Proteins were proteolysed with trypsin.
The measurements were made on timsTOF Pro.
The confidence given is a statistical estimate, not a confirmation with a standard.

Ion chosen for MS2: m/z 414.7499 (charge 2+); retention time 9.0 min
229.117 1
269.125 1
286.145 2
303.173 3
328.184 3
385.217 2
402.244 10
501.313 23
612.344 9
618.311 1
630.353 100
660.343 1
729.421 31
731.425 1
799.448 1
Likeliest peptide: VVEVVQR, probability 99%
Modifications: none
Chemical formula: C36H65N11O11
Error: -1.5 ppm
Intensity explained: 97%
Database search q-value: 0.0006
Cleavage: one end was not made by the enzyme
Fragment annotation:
303.173 → y(2)
402.244 → y(3)
501.313 → y(4)
630.353 → y(5)
729.421 → y(6)
328.184 → b(3)
286.145 → y(2)-NH3
385.217 → y(3)-NH3
612.344 → y(5)-H2O
229.117 → int VE